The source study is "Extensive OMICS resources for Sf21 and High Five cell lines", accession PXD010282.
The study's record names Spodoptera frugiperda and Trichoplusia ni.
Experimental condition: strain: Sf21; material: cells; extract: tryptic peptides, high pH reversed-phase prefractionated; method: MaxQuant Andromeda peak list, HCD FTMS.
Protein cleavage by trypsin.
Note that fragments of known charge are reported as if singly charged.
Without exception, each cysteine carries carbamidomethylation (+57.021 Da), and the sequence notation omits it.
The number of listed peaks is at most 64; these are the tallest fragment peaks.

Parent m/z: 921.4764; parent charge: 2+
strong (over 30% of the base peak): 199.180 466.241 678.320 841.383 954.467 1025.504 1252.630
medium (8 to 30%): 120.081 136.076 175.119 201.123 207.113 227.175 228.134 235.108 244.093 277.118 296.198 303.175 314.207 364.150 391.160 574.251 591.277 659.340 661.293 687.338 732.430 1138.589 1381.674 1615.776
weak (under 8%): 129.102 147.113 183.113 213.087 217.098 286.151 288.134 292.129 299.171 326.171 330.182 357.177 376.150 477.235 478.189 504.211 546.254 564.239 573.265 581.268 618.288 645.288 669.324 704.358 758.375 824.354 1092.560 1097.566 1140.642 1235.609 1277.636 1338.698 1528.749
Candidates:
  LLSFENLALYPDYQR - almost certain
Modified residues: none; Formula: C86H128N20O25; Monoisotopic mass: 1840.9359 Da; Share of listed intensity explained: 87%; Bond coverage: 13 of 14; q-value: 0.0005; Observed mass: 1840.938 Da
Ion assignments:
ion	m/z
imm(F)	120.081
imm(Y)	136.076
y1	175.119
internal-LS-H2O	183.113
a2	199.180
internal-LS	201.123
internal-SF-CO	207.113
internal-PD	213.087
internal-SF-H2O	217.098
b2	227.175
internal-NL	228.134
internal-SF	235.108
internal-EN	244.093
internal-FE	277.118
y2-NH3	286.151
internal-YQ	292.129
b3-H2O	296.198
internal-NLA	299.171
y2	303.175
b3	314.207
internal-ENL	357.177
internal-SFE	364.150
internal-YPD	376.150
internal-FEN	391.160
y3	466.241
internal-LSFE	477.235
internal-PDYQ	504.211
y4-NH3	564.239
y4	581.268
y5-NH3	661.293
y5	678.320
b6-NH3	687.338
b6	704.358
y6-NH3	824.354
y6	841.383
y7	954.467
y8	1025.504
y9	1138.589
y10-NH3	1235.609
y10	1252.630
y11	1381.674
y12	1528.749
y13	1615.776